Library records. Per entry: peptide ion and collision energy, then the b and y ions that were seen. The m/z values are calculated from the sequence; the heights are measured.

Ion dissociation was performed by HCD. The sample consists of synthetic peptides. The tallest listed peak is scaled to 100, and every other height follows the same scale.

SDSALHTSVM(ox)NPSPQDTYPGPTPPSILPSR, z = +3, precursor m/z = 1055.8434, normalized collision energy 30
175.119	3	y1
359.204	16	y3
385.232	3	y7^2+
433.758	30	y8^2+
472.288	7	y4
532.809	4	y10^2+
561.319	3	y11^2+
609.846	40	y12^2+
611.278	4	b6
691.377	8	y13^2+
712.326	6	b7
769.457	7	y7
799.358	3	b8
866.509	35	y8
892.891	3	b17^2+
898.427	6	b9
911.970	5	y17^2+
974.423	2	b18^2+
1045.462	8	b10
1064.610	10	y10
1121.631	13	y11
1159.505	15	b11
1218.684	100	y12
1256.558	2	b12
1343.590	17	b13
1381.747	6	y13
1482.795	2	y14
1597.822	2	y15
1683.728	2	b16
1947.839	3	b18

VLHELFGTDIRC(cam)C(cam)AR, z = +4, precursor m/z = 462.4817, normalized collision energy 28
175.119	7	y1
213.160	3	b2
240.134	3	b4^2+
246.156	3	y2
350.219	8	b3
361.663	2	y5^2+
418.205	77	y6^2+
475.718	27	y7^2+
479.261	18	b4
526.242	16	y8^2+
545.589	10	y13^3+
554.753	100	y9^2+
563.301	1	b10^2+
583.284	8	y14^3+
592.345	23	b5
628.287	28	y10^2+
641.351	2	b11^2+
684.829	8	y11^2+
739.414	2	b6
749.350	8	y12^2+
796.435	2	b7

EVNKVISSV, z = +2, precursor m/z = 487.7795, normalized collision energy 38
118.086	87	y1
205.118	100	y2
229.118	15	b2
292.150	14	y3
343.161	10	b3
405.234	2	y4
429.240	9	b8^2+
471.256	12	b4
570.325	28	b5
632.398	3	y6
683.409	5	b6
746.441	6	y7
770.441	1	b7

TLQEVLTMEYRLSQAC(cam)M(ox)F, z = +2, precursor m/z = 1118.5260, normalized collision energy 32
215.139	42	b2
313.122	86	y2
343.198	75	b3
472.240	100	b4
473.152	63	y3
571.309	28	b5
1028.465	17	y8
1191.529	25	y9
1320.571	24	y10
1364.688	18	b11
1552.659	46	y12
1665.743	21	y13

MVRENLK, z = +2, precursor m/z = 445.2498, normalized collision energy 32
147.113	54	y1
231.116	4	b2
260.197	11	y2
387.217	4	b3
516.260	11	b4
630.303	100	b5
659.383	20	y5
743.387	35	b6
758.452	15	y6

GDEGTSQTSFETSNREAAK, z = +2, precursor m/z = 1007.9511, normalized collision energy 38
147.113	20	y1
173.056	27	b2
218.150	21	y2
289.187	14	y3
302.098	22	b3
359.120	11	b4
418.230	6	y4
460.167	14	b5
547.199	6	b6
574.331	11	y5
620.302	6	y11^2+
670.826	6	y12^2+
675.258	2	b7
688.374	15	y6
734.855	6	y13^2+
775.406	39	y7
778.371	11	y14^2+
828.895	3	y15^2+
857.406	8	y16^2+
876.453	83	y8
921.927	8	y17^2+
1005.496	62	y9
1152.564	61	y10
1239.596	100	y11
1340.644	90	y12
1468.703	21	y13
1555.735	23	y14

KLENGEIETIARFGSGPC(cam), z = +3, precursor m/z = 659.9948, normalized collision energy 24
179.048	61	y1
242.186	2	b2
276.101	61	y2
333.123	29	y3
371.229	2	b3
420.155	9	y4
426.195	4	y8^2+
457.235	4	b8^2+
477.176	8	y5
482.737	8	y9^2+
507.759	17	b9^2+
533.261	6	y10^2+
564.301	4	b10^2+
624.245	14	y6
654.324	45	y12^2+
671.336	16	b6
677.870	42	b12^2+
751.404	21	b13^2+
779.915	29	b14^2+
784.420	17	b7
823.431	45	b15^2+
851.383	58	y8
851.942	100	b16^2+
900.468	7	b17^2+
913.463	18	b8
964.467	11	y9
1014.510	17	b9
1065.515	15	y10
1127.594	3	b10
1194.557	4	y11

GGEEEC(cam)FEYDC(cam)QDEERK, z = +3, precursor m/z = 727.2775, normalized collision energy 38
115.050	75	b2
147.113	63	y1
244.093	56	b3
303.214	34	y2
373.135	10	b4
432.257	34	y3
482.711	27	y7^2+
540.225	14	y8^2+
561.299	71	y4
621.756	29	y9^2+
676.326	59	y5
686.278	22	y10^2+
759.812	14	y11^2+
804.385	43	y6
964.415	100	y7
1079.442	82	y8
1242.505	79	y9
1371.548	38	y10

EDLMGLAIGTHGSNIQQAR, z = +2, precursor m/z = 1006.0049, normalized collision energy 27
175.119	11	y1
245.077	5	b2
246.156	6	y2
358.161	9	b3
374.215	5	y3
502.273	14	y4
546.223	8	b5
584.794	5	y11^2+
615.357	5	y5
641.337	18	y12^2+
659.307	13	b6
676.855	19	y13^2+
730.344	41	b7
733.397	14	y14^2+
761.908	31	y15^2+
816.432	5	y7
827.428	21	y16^2+
843.428	13	b8
873.454	46	y8
883.970	53	y17^2+
900.450	5	b9
1010.513	34	y9
1111.560	25	y10
1138.556	16	b11
1168.582	100	y11
1281.666	43	y12
1352.703	44	y13
1522.808	17	y15
1637.795	5	b16

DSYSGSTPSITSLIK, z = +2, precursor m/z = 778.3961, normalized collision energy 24
147.113	16	y1
203.066	8	b2
260.197	8	y2
366.130	19	b3
373.281	3	y3
381.242	2	y7^2+
429.768	3	y8^2+
453.162	18	b4
460.313	6	y4
510.183	5	b5
561.361	10	y5
597.215	7	b6
677.367	16	y13^2+
698.263	6	b7
858.529	100	y8
959.577	31	y9
1046.609	24	y10
1103.631	45	y11
1190.663	45	y12
1353.726	5	y13

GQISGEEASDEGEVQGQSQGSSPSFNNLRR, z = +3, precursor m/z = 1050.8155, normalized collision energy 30
175.119	9	y1
186.087	100	b2
299.171	12	b3
336.699	2	y5^2+
386.203	5	b4
410.233	1	y6^2+
502.275	9	y8^2+
545.791	4	y9^2+
558.347	3	y4
572.267	2	b6
589.307	2	y10^2+
617.818	6	y11^2+
672.390	1	y5
681.847	2	y12^2+
701.310	2	b7
725.363	9	y13^2+
772.347	2	b8
789.393	1	y14^2+
817.903	14	y15^2+
859.379	1	b9
881.933	11	y16^2+
931.467	16	y17^2+
995.988	3	y18^2+
1003.543	3	y8
1024.499	25	y19^2+
1089.020	40	y20^2+
1146.534	16	y21^2+
1190.050	36	y22^2+
1225.568	34	y23^2+
1234.629	1	y11
1290.089	25	y24^2+
1354.611	9	y25^2+
1383.121	31	y26^2+
1426.638	58	y27^2+
1483.180	12	y28^2+

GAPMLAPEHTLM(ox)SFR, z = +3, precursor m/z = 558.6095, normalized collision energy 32
129.066	4	b2
175.119	4	y1
226.119	6	b3
322.187	1	y2
357.159	2	b4
385.697	1	y6^2+
409.219	4	y3
454.226	21	y7^2+
470.243	3	b5
518.748	4	y8^2+
556.255	8	y4
567.274	100	y9^2+
602.793	53	y10^2+
659.335	43	y11^2+
669.339	11	y5
724.855	35	y12^2+
770.387	19	y6
773.381	10	y13^2+
907.445	9	y7
1036.488	4	y8
1133.541	15	y9
1204.578	3	y10

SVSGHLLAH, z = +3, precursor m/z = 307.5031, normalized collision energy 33
156.077	100	y1
187.108	3	b2
227.114	29	y2
295.674	16	y5^2+
324.185	3	y6^2+
340.198	10	y3
367.701	4	y7^2+
453.282	11	y4
590.341	2	y5